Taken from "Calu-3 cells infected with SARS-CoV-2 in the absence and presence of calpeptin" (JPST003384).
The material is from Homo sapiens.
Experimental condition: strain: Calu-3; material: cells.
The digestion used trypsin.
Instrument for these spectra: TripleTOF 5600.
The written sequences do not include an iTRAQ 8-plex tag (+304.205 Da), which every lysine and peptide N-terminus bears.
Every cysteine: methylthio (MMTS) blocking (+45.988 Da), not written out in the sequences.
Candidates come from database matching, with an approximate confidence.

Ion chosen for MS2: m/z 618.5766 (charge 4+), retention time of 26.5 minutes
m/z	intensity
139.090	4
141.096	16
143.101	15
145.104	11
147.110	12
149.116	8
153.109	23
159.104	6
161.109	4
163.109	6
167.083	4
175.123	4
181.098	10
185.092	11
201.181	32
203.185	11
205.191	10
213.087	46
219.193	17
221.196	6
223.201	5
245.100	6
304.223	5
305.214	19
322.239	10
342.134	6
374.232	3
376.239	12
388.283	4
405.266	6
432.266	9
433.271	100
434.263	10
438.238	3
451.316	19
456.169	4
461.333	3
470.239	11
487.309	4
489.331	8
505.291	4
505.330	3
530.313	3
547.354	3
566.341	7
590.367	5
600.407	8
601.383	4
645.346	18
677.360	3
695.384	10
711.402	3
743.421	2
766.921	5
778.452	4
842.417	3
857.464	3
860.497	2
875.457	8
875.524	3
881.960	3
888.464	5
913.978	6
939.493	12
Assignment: QPDPDENKPM[Oxidation]EDK (0.99)
Theoretical neutral mass: 2470.2778 Da | Error: -0.2 ppm | Matched intensity: 31% | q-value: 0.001 | Protein: Calpastatin (CAST, P20810) | Organism: Homo sapiens | Precursor neutral mass: 2470.277 Da | Stretches of unproven order: P2-D3, P4-E6, N7-K8
Peak annotations:
b1: 433.271
y5-64^2: 438.238
y1: 451.316
int. PDEN: 456.169
y5^2: 470.239
y2: 566.341
b3: 645.346
y3: 695.384
y7^2: 743.421
b8^2: 766.921
y4: 842.417
int. PDENK: 888.464
y10^2: 913.978